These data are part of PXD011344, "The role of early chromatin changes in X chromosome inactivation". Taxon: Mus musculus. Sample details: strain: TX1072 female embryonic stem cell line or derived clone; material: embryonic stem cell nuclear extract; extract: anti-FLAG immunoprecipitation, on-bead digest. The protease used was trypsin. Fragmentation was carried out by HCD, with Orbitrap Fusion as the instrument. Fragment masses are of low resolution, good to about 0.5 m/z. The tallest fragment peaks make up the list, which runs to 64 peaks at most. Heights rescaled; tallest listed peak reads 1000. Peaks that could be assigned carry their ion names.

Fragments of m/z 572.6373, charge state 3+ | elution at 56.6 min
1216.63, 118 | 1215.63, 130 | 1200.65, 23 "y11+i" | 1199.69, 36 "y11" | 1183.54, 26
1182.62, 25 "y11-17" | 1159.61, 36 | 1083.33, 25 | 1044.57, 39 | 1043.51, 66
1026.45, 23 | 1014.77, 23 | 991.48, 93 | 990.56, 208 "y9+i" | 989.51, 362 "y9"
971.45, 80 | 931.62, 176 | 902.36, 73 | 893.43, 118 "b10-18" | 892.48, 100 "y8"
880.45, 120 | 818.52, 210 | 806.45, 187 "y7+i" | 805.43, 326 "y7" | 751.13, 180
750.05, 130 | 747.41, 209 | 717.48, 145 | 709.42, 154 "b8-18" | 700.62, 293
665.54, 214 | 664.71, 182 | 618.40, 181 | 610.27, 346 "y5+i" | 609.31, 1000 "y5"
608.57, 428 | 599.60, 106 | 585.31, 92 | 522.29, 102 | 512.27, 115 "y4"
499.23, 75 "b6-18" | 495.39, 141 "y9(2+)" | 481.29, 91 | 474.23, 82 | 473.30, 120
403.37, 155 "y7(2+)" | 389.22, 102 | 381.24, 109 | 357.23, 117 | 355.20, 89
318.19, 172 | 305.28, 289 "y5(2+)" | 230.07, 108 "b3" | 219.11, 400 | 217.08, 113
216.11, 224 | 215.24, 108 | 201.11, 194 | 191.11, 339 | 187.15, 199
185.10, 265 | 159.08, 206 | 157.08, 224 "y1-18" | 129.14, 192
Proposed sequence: AASLSSPLPSPVPSSYR (0.90)
Modified residues: none
Calculated monoisotopic mass: 1714.8890 Da
Share of listed intensity explained: 38%
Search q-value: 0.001
Neutral mass: 1714.890 Da
Stretches of unproven order: A1-S3, L4-S6, P7-L8, P11-V12, S14-R17